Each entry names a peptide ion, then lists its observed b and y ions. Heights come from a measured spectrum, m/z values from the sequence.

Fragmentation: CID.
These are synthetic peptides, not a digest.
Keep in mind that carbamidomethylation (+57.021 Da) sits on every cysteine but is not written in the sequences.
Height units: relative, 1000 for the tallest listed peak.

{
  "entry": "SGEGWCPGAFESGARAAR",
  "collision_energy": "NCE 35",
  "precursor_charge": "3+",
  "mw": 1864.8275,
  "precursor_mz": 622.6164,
  "peak_mz": [1178.457,1049.415,1035.533,902.346,889.905,861.394,846.365,817.427,796.873,775.328,774.288,768.362,688.385,677.235,675.323,601.353,595.307,546.781,544.331,518.270,517.204,482.752,473.294,409.217,344.696,331.125,317.193,301.180,274.103,272.669,246.156,237.151],
  "height": [3,3,1,9,11,63,5,9,962,4,7,426,9,146,1000,20,926,44,7,54,177,39,10,13,29,44,4,1,48,1,6,1],
  "ann": ["b11","b10","y10","b9","y17²⁺","y16²⁺","b17²⁺","y8","y15²⁺","b15²⁺","b7","y14²⁺","y7","b6","y13²⁺","y6","y12²⁺","y11²⁺","y5","y10²⁺","b5","y9²⁺","y4","y8²⁺","y7²⁺","b4","y3","y6²⁺","b3","y5²⁺","y2","y4²⁺"]
}

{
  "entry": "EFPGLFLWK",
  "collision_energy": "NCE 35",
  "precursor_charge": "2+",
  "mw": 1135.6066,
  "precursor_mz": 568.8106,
  "peak_mz": [1007.571,990.508,860.503,804.429,763.450,706.429,691.345,593.345,544.277,504.289,446.276,431.193,430.755,382.229,374.171,333.192,297.176,277.118],
  "height": [1,9,268,5,40,12,4,278,21,10,81,1000,1000,2,3,41,1,53],
  "ann": ["y8","b8","y7","b7","y6","y5","b6","y4","b5","y8²⁺","y3","b4","y7²⁺","y6²⁺","b3","y2","y4²⁺","b2"]
}

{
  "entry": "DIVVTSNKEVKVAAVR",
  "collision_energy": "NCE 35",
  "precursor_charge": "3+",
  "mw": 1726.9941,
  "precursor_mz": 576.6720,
  "peak_mz": [1301.754,1213.679,1200.706,1113.674,1085.584,999.631,986.515,871.536,857.473,777.448,750.449,742.493,729.378,727.914,700.915,692.396,656.877,651.380,643.425,615.335,607.343,600.857,557.341,543.295,528.303,515.330,493.761,436.272,429.240,427.255,416.262,371.750,345.224,328.187,322.216,274.187,258.169,229.118,175.119],
  "height": [1,3,1,1,49,3,120,27,19,9,1000,49,3,6,711,62,37,604,82,4,4,213,56,13,26,260,10,6,14,53,129,203,31,181,36,7,5,186,11],
  "ann": ["y12","b11","y11","y10","b10","y9","b9","y8","b8","b15²⁺","y14²⁺","y7","b7","b14²⁺","y13²⁺","b13²⁺","b12²⁺","y12²⁺","y6","b6","b11²⁺","y11²⁺","y10²⁺","b10²⁺","b5","y5","b9²⁺","y8²⁺","b8²⁺","b4","y4","y7²⁺","y3","b3","y6²⁺","y2","y5²⁺","b2","y1"]
}